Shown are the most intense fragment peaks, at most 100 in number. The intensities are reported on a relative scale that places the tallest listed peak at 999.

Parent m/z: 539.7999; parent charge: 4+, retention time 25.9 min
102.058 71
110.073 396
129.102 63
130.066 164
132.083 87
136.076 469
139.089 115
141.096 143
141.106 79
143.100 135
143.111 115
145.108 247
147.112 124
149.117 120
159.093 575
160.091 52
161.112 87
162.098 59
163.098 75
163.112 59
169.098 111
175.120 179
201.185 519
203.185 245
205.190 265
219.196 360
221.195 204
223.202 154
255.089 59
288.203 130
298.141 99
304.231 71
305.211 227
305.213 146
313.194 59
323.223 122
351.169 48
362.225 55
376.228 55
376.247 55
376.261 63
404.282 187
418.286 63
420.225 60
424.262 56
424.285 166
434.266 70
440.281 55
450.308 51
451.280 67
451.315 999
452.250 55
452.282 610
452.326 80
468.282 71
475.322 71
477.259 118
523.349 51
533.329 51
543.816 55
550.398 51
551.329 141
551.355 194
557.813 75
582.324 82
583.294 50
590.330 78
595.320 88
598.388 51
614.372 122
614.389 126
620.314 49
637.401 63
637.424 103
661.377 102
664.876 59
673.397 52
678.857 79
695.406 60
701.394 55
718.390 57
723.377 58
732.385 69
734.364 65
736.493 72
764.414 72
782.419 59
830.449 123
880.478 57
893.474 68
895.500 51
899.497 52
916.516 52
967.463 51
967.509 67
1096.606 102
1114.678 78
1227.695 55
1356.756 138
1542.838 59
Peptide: (itraq8)-AEGRPTPTIEWYK(itraq8) (0.90)
PTMs: an iTRAQ 8-plex tag on the N-terminus and an iTRAQ 8-plex tag on K13
Formula: C85[13C]14H154N24[15N]2O27
Monoisotopic mass: 2155.1887 Da
Cleavages seen: 7 of 12
Identified fragments:
136.08  Imm-Y
159.09  Imm-W
305.21  cleaved tag
376.25  b1
451.32  y1
557.81  b8^2
614.39  y2
701.39  b4-NH3
899.50  b6-NH3
916.52  b6
1096.61  b8-H2O
1227.70  b9
1356.76  b10
1542.84  b11

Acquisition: The sample material stems from Felis catus. Experimental condition: time: 7 days post-infection. Enzyme used for proteolysis: trypsin. MS instrument: TripleTOF 5600.